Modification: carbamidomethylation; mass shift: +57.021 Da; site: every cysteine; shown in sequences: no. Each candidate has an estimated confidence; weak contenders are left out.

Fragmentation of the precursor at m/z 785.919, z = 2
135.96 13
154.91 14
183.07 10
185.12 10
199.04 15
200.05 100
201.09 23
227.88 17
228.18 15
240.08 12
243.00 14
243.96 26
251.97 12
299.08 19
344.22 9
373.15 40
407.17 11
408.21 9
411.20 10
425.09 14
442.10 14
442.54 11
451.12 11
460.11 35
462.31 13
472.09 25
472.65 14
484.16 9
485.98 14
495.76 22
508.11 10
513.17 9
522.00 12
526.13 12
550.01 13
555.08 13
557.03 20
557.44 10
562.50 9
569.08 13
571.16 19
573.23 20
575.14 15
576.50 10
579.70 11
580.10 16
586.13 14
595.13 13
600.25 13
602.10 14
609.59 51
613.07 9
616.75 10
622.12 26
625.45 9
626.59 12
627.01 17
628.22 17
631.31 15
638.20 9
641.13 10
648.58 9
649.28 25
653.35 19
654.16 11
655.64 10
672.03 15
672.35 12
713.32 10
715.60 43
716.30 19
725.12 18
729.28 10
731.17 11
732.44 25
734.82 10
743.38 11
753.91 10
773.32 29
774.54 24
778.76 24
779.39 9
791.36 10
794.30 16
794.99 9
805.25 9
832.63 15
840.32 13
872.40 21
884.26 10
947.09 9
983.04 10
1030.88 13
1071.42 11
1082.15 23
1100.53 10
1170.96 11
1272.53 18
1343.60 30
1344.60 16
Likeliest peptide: NIAGDEVVTVISPEK [99%]
Calculated monoisotopic mass: 1569.8250 Da
Intensity explained: 24%
Cleavages seen: 10 of 14
Precursor neutral mass: 1569.823 Da
Annotation:
| m/z | ion |
|---|---|
| 200.05 | a2 |
| 228.18 | b2 |
| 299.08 | b3 |
| 373.15 | y3 |
| 442.10 | y4-H2O |
| 460.11 | y4 |
| 573.23 | y5 |
| 600.25 | b6 |
| 672.35 | y6 |
| 773.32 | y7 |
| 872.40 | y8 |
| 1100.53 | y10 |
| 1272.53 | y12 |
| 1343.60 | y13 |
| 1344.60 | y13 isotope |

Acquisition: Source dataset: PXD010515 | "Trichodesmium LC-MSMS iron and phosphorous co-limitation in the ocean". The sample was obtained from Trichodesmium erythraeum IMS101. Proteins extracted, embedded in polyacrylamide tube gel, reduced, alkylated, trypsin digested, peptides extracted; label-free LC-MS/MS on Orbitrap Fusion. Sample details: strain: IMS101. Protease for the digest: trypsin. The instrument in this experiment was Orbitrap Fusion. Fragment masses are of low resolution, good to about 0.5 m/z.